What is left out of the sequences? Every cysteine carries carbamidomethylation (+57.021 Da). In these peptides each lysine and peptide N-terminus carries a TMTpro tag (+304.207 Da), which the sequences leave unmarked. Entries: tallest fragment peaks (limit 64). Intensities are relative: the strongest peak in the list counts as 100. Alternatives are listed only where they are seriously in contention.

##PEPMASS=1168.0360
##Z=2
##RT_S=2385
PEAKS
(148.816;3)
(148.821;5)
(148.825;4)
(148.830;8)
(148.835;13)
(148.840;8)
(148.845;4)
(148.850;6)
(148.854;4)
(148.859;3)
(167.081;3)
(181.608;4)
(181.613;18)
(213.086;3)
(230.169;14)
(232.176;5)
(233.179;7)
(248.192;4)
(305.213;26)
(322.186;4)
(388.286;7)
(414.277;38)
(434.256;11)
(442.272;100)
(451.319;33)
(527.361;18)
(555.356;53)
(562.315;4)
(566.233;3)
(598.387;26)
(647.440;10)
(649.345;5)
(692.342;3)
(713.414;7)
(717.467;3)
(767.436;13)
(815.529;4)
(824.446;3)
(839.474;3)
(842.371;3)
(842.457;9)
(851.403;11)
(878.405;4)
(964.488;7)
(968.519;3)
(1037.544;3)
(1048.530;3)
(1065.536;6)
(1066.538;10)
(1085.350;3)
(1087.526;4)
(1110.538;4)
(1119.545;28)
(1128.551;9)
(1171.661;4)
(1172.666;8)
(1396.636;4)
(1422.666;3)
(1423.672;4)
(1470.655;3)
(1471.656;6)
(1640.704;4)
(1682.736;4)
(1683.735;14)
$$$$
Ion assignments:
  442.272 b1
  555.356 b2
  414.277 a1
  451.319 y1
  598.387 y2
  305.213 intact tag
  527.361 a2
  767.436 b4
  842.457 y4
  713.414 y3
  1682.736 y12-H3PO4
  213.086 PD internal
  1470.655 y10-H3PO4
  824.446 y4-H2O
Ranking:
1. HLPDAES(ph)DEDEDFK (confidence 99%)
Mods: phosphorylation on S7; Molecular formula: C85[13C]14H150N19[15N]4O39P; Mass error: +1.0 ppm; Matched intensity: 52%; Protein's organism: Homo sapiens; Observed mass: 2334.057 Da; Specificity: one end was not made by the enzyme

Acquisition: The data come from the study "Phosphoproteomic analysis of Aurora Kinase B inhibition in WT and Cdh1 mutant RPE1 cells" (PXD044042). Origin (species): Homo sapiens. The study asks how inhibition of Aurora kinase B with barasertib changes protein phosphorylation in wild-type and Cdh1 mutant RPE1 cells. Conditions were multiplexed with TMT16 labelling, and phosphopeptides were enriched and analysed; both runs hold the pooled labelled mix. Urea lysis, reduction/alkylation, LysC/trypsin digestion, TMT16 labelling, pooling, Fe-NTA phosphopeptide enrichment, StageTip desalting; hrMS2 on Orbitrap Eclipse (flow-through fractionated by basic reverse phase for RTS-SPS-MS3). The peptides result from digestion with trypsin. Instrument: Orbitrap Eclipse (fragmentation by HCD).